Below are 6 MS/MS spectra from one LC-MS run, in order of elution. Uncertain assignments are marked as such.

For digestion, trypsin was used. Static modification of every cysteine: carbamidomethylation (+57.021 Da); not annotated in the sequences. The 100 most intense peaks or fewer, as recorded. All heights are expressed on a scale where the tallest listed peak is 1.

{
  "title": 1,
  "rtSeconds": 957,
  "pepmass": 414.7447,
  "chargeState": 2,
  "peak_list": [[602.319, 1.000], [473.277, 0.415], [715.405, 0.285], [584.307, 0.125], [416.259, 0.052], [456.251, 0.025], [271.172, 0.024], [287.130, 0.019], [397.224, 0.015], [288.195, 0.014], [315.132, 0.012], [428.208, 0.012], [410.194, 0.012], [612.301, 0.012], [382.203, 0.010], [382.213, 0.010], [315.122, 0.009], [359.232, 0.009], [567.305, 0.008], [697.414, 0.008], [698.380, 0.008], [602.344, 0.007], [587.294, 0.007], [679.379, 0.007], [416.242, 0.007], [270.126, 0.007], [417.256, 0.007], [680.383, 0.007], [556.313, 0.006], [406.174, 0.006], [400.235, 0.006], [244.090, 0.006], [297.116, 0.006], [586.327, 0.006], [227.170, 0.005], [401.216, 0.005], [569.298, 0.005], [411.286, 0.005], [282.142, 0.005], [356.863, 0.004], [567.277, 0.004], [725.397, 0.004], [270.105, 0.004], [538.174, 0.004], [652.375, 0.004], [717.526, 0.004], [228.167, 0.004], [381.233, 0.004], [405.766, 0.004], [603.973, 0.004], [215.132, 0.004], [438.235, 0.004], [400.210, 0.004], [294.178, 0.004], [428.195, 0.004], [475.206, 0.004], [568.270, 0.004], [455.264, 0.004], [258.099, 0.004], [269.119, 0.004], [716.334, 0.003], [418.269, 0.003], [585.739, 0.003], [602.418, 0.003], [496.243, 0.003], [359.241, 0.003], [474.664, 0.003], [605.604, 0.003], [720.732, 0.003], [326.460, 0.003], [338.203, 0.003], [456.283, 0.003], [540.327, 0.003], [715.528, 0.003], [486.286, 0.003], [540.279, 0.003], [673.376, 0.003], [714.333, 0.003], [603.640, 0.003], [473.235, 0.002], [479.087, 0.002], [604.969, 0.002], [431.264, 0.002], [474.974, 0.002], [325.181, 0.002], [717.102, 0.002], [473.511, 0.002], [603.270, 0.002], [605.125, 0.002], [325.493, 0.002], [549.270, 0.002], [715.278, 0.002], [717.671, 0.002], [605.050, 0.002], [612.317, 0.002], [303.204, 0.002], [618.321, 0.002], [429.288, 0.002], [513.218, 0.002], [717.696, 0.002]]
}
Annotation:
359.232  y3
473.277  y4
602.319  y5
715.405  y6
584.307  b5
455.264  y4-H2O
456.251  y4-NH3
698.380  y6-NH3
338.203  b3-H2O
567.277  b5-NH3
679.379  b6-H2O
680.383  b6-H2O+i
Peptide candidates: {"LLENNIL": "favoured, 65%"}

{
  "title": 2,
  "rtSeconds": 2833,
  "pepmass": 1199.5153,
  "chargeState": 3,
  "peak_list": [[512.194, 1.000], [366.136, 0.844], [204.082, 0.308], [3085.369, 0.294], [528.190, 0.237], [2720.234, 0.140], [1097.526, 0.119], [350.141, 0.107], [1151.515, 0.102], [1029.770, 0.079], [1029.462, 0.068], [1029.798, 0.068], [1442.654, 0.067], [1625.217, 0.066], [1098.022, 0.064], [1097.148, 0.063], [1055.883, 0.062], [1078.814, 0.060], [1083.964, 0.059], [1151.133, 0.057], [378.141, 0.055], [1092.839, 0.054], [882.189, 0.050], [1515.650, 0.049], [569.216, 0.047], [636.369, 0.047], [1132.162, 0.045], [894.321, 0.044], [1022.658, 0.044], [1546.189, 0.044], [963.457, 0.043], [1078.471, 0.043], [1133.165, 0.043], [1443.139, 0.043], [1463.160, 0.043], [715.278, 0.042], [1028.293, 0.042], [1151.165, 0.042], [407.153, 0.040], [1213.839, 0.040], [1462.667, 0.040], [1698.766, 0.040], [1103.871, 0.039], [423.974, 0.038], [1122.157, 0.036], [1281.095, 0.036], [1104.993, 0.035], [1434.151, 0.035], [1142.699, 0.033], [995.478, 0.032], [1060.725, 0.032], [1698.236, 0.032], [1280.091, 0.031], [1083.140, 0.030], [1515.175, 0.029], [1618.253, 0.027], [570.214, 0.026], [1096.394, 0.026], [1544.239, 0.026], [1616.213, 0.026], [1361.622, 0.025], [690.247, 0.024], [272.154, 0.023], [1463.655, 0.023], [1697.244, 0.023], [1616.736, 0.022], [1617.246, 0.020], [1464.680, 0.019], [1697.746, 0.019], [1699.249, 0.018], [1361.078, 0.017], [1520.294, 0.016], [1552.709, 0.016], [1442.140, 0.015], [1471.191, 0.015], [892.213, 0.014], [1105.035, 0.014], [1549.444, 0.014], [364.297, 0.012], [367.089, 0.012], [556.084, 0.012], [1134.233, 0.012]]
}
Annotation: none
Peptide candidates: not identified

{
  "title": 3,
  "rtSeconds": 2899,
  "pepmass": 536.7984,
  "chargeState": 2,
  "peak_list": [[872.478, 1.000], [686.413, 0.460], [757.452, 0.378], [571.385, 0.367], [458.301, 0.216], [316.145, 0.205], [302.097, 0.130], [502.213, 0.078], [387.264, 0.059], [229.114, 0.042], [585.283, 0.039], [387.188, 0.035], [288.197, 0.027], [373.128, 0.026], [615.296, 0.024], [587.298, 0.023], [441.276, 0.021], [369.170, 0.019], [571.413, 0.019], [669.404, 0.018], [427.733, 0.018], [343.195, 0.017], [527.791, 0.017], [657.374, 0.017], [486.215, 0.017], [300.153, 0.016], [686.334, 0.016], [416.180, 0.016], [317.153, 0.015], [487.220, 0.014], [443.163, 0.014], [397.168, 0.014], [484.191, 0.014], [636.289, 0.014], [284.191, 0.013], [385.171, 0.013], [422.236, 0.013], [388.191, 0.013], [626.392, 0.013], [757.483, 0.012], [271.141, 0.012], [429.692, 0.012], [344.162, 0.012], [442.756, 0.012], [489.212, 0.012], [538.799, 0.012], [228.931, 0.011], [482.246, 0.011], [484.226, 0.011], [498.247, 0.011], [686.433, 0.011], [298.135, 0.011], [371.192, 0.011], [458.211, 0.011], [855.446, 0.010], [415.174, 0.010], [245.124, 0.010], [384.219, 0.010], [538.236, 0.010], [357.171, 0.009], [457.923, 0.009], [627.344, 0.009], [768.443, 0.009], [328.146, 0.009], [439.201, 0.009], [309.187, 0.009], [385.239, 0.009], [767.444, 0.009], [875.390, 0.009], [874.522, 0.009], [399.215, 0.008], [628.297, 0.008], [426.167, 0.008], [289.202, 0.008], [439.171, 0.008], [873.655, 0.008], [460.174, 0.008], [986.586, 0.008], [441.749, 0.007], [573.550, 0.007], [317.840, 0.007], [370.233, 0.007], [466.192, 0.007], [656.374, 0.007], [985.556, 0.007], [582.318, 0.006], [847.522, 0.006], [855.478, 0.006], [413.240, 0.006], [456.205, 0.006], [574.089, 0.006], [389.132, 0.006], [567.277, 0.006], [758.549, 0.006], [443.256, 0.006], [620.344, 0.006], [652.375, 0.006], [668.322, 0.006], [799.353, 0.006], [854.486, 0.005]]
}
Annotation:
288.197  y2
387.264  y3
458.301  y4
571.385  y5
686.413  y6
757.452  y7
872.478  y8
985.556  y9
316.145  b3
387.188  b4
502.213  b5
615.296  b6
686.334  b7
441.276  y4-NH3
669.404  y6-NH3
855.446  y8-NH3
427.733  y8-H2O²⁺
298.135  b3-H2O
369.170  b4-H2O
668.322  b7-H2O
587.298  a6
527.791  prec-H2O²⁺
300.153  int LDA
302.097  int DAD
371.192  int ADIA
289.202  y2+i
388.191  b4+i
Peptide candidates: {"SLDADIAVLR": "probable, 95%"}

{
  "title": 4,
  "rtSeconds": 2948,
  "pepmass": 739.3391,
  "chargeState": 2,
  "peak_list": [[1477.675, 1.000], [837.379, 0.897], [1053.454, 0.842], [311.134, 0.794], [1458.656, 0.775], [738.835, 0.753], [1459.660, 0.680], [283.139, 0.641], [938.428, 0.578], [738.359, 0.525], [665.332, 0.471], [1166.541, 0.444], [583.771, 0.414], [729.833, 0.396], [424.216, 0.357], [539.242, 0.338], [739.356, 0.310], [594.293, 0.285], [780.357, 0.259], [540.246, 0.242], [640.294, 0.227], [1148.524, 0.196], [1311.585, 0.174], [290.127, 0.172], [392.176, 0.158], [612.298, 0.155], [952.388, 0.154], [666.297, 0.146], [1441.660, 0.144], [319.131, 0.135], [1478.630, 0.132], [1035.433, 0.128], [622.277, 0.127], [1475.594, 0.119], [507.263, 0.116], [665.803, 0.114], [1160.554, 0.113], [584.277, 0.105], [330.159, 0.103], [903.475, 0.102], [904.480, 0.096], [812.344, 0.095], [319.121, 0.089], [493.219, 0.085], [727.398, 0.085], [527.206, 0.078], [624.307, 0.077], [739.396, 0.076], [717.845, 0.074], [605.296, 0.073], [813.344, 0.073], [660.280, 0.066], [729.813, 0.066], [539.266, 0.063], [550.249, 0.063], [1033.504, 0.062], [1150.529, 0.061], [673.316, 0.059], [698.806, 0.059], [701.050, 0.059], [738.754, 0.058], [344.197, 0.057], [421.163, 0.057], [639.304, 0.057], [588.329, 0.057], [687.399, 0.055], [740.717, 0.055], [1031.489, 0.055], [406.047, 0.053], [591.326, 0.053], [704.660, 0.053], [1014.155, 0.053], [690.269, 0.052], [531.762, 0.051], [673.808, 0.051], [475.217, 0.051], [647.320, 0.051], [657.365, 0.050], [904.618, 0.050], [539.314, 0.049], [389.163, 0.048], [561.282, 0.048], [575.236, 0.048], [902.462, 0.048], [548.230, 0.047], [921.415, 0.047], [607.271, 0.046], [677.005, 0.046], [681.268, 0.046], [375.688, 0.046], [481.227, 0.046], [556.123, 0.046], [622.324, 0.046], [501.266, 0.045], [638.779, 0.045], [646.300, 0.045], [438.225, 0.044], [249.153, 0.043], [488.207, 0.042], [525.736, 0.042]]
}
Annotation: none
Peptide candidates: unassigned
A peptide near this m/z would explain some peaks: FYLDTGDASNFAR, 2+, precursor 738.84. Ions: b5 640.294, y6 665.332, b7 812.344, y8 837.379, y9 938.428, y10 1053.454, y11 1166.541

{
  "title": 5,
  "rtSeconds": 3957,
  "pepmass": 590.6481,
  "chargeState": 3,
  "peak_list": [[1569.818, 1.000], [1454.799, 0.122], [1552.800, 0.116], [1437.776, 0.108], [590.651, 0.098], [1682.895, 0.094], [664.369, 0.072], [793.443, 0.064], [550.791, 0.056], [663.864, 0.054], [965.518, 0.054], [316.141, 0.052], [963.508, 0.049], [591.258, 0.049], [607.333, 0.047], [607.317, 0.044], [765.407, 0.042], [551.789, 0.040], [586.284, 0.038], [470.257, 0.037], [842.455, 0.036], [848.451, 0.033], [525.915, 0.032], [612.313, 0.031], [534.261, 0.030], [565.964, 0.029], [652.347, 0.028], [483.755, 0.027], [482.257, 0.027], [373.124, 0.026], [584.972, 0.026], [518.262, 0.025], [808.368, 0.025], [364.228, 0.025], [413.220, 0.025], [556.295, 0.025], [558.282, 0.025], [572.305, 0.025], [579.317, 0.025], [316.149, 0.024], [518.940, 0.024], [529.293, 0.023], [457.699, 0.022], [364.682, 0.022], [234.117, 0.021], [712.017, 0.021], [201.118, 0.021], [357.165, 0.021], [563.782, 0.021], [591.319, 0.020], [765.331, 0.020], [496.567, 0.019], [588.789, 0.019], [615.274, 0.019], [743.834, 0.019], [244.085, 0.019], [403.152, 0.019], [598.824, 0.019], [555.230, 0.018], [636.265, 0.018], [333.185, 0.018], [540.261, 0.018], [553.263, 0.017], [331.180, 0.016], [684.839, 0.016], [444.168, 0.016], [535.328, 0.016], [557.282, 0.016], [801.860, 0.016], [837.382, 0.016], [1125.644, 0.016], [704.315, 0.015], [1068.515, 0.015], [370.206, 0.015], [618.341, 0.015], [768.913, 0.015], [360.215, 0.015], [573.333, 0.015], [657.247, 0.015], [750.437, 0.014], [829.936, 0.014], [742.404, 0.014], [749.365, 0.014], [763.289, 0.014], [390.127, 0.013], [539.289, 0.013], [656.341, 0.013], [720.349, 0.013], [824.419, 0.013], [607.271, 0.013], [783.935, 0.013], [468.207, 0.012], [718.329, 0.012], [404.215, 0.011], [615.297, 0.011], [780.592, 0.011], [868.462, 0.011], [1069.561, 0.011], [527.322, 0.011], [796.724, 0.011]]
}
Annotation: none
Peptide candidates: no peptide assigned

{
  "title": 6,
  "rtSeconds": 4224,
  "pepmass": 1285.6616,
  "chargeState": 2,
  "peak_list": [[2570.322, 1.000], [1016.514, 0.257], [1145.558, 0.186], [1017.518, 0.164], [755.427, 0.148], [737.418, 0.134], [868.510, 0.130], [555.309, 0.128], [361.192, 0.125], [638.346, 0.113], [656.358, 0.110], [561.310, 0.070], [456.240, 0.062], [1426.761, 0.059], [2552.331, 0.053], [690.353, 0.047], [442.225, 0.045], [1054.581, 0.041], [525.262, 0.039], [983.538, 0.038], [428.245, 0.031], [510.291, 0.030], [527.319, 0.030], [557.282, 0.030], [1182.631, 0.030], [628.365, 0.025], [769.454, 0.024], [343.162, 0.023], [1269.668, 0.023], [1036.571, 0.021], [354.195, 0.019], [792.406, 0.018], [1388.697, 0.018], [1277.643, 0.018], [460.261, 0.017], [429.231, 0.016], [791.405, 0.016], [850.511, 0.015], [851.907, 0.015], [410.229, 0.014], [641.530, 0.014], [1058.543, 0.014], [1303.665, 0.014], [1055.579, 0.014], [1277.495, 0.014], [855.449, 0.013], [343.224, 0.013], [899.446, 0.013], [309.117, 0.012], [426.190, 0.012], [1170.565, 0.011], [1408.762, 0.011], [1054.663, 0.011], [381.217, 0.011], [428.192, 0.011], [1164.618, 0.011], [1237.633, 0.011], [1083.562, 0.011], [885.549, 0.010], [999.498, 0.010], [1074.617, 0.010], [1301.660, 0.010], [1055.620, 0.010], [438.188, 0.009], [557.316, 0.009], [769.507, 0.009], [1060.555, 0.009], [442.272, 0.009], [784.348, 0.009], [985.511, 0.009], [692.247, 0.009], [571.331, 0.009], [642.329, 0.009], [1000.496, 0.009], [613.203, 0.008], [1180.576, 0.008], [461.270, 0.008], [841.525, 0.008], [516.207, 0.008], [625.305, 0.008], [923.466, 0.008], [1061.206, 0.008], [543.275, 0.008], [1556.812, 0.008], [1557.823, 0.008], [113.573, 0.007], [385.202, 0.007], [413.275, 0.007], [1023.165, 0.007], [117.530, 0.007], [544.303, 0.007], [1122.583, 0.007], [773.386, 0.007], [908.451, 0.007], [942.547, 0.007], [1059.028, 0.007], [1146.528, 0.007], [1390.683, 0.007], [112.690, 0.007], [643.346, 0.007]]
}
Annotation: none
Peptide candidates: no reliable match